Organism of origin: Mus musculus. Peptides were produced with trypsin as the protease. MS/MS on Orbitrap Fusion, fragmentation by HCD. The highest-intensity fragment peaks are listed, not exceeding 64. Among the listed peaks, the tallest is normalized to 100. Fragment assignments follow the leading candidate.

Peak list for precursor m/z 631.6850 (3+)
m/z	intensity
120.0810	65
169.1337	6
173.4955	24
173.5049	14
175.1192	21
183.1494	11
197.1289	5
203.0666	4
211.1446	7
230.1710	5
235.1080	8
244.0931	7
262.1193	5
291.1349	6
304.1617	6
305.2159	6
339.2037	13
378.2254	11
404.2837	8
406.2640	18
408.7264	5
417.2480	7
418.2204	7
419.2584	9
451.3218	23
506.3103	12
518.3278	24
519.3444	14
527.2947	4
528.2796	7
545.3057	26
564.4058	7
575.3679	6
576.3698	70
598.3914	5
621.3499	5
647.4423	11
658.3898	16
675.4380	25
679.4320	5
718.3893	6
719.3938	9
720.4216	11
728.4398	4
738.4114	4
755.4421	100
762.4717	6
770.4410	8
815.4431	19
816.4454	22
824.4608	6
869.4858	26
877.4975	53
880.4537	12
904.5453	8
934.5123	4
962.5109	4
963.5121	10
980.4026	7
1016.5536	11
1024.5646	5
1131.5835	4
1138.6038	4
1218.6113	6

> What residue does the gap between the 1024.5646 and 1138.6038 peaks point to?
The gap is 114.0392, which matches asparagine (N), residue mass 114.0429.

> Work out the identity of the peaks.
{"175.1192": "y1 +R", "304.1617": "y2 +E", "417.2480": "y3 +I", "545.3057": "y4 +Q", "658.3898": "y5 +L", "755.4421": "y6 +P", "378.2254": "y6²⁺", "869.4858": "y7 +N", "1016.5536": "y8 +F", "1131.5835": "y9 +N[Deamidated]", "1218.6113": "y10 +S", "406.2640": "b1 +[TMTpro]-T", "519.3444": "b2 +I", "576.3698": "b3 +G", "675.4380": "b4 +V", "762.4717": "b5 +S", "877.4975": "b6 +N[Deamidated]", "1024.5646": "b7 +F", "1138.6038": "b8 +N", "527.2947": "y4-H2O", "528.2796": "y4-NH3", "738.4114": "y6-NH3", "647.4423": "a4", "183.1494": "int PL-CO", "203.0666": "int SN[Deamidated]", "211.1446": "int PL", "262.1193": "int FN", "339.2037": "int PLQ", "120.0810": "immonium F", "305.2159": "tag ion"}

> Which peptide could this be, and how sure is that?
1. [TMTpro]-TIGVSN[Deamidated]FNPLQIER	99%

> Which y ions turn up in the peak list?
y1, y2, y3, y4, y5, y6, y7, y8, y9 and y10.

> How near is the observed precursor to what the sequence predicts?
Calculation gives m/z 631.6849, hence an error of +0.2 ppm.